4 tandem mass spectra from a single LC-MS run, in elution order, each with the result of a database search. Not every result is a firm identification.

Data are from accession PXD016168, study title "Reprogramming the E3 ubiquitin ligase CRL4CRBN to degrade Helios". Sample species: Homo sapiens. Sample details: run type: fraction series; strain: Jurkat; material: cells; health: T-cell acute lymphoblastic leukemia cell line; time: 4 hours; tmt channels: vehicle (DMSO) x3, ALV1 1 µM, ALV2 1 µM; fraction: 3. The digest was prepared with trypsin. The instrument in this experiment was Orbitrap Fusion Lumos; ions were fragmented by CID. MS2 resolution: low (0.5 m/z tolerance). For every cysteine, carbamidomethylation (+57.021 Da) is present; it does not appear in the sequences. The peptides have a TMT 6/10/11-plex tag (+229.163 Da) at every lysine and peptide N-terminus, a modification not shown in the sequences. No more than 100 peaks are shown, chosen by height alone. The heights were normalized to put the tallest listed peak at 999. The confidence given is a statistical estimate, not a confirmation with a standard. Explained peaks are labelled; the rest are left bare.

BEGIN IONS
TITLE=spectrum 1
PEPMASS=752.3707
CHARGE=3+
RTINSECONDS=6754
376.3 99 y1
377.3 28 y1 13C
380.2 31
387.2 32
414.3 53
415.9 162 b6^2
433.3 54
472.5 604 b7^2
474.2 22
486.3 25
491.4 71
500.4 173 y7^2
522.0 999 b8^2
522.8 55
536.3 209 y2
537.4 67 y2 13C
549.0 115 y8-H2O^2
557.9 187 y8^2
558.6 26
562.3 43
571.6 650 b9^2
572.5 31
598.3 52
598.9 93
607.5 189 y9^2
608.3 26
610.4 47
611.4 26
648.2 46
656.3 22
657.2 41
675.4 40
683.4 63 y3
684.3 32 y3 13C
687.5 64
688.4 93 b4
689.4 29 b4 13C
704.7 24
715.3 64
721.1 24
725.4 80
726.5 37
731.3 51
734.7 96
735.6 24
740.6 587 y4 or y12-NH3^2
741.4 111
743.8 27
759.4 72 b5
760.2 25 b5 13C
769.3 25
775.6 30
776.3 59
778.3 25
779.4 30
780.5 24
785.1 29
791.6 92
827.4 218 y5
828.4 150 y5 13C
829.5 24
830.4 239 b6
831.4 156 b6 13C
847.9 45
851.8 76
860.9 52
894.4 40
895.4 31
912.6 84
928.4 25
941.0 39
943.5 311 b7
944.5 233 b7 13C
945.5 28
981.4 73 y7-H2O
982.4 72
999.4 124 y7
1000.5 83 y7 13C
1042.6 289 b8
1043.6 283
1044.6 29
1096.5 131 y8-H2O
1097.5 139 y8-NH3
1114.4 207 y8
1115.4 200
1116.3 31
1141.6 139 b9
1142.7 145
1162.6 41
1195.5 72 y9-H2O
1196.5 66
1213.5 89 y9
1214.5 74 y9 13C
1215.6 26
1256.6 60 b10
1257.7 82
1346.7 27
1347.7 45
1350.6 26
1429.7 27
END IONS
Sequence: DDDIAALVVDN(+0.98)GSGM(+15.99)CK, probable, 90%
Precursor mass error: +1.8 ppm | Source protein: Actin, cytoplasmic 1 (ACTB, P60709) | Location: 2-18 | Order not shown by the fragments: D1-I4, N11-G12, S13-G14

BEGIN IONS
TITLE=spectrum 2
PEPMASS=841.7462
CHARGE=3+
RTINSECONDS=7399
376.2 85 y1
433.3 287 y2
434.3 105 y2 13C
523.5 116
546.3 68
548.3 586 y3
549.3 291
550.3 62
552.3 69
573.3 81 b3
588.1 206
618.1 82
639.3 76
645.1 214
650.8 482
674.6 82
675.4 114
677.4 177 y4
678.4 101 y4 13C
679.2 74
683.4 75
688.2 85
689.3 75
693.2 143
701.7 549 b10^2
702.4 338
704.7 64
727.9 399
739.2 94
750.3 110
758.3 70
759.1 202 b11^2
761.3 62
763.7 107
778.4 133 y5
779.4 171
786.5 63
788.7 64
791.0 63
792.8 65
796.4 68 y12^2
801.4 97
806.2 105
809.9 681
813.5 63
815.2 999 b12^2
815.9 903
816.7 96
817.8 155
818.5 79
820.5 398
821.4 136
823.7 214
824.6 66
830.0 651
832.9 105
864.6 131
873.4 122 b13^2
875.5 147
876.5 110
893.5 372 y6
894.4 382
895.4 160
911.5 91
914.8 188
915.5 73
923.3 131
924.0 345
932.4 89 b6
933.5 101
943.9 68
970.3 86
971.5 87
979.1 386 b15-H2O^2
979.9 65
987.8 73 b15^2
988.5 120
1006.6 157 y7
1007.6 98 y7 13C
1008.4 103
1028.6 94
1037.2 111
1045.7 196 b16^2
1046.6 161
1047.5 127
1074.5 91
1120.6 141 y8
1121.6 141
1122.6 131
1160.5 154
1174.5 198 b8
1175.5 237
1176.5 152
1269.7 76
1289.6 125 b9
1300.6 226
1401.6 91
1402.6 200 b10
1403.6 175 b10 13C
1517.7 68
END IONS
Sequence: DLDDEDLEN(+0.98)LNLDTEDGK as its M+1 isotope, uncertain, 50%; or DLDDEDLENLNLDTEDGK as its M+2 isotope, uncertain, 40%
A deamidated peptide is hard to tell from a heavier isotope of the unmodified one.
Source protein: Histone-lysine N-methyltransferase 2C (KMT2C, Q8NEZ4) | Location: 2711-2728

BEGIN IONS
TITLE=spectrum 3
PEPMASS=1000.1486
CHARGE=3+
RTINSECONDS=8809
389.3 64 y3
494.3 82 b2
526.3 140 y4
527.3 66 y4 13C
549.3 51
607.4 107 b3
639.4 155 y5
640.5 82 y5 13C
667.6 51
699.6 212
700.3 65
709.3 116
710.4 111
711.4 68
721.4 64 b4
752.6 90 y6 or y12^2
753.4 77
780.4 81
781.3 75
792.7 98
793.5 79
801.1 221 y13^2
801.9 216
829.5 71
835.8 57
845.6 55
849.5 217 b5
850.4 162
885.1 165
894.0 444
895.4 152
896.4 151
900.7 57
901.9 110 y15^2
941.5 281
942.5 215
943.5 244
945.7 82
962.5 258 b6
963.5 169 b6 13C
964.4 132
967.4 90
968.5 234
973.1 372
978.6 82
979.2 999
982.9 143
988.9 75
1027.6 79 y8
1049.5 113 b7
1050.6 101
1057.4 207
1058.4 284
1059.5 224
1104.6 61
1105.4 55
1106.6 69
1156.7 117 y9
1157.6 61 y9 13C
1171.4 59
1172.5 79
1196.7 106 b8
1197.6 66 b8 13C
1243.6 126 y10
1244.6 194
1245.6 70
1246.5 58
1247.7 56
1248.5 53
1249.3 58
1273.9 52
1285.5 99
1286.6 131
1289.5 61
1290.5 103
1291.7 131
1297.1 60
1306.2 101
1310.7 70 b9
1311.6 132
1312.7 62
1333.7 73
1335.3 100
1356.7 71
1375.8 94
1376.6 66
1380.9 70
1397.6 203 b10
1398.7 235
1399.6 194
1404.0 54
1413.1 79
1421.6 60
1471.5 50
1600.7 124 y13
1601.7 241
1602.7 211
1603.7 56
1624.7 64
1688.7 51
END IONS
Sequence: TYINQLSM(+15.99)NSPEMSECDILHTLR as its M+1 isotope, uncertain, 55%; or TYINQLSM(+15.99)N(+0.98)SPEMSECDILHTLR, outside chance, 20%; or TYINQ(+0.98)LSM(+15.99)NSPEMSECDILHTLR, outside chance, 5%

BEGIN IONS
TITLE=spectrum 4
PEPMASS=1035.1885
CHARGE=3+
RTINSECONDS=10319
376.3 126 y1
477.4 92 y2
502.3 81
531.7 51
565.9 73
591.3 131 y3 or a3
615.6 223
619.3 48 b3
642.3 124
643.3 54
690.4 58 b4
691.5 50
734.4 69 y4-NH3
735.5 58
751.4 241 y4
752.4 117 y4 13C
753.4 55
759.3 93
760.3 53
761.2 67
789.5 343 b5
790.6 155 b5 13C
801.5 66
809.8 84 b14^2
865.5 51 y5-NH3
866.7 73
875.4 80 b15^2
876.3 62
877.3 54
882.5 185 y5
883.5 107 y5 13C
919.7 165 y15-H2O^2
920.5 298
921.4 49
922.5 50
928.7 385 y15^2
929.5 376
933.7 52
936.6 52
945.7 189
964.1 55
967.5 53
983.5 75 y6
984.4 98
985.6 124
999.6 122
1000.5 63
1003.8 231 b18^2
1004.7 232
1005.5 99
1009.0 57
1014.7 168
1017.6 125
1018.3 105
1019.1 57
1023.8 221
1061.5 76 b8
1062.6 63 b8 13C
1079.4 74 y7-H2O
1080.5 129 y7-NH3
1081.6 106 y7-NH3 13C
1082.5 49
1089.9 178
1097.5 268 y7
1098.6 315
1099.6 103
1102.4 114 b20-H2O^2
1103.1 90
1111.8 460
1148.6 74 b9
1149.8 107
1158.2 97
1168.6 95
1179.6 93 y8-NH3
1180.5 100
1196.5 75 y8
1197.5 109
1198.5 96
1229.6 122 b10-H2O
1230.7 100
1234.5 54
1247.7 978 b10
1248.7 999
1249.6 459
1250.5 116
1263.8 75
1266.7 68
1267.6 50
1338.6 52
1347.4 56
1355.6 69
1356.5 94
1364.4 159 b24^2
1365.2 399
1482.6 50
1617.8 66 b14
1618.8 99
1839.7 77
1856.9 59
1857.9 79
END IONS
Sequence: NFQAVSQGSVPSSVMSAVNTMCNTK as its M+1 isotope, probable, 95%
Source protein: Probable JmjC domain-containing histone demethylation protein 2C (JMJD1C, Q15652) | Location: 1371-1395 | Order not shown by the fragments: N1-Q3, S6-G8, P11-V14, S16-A17, C22-N23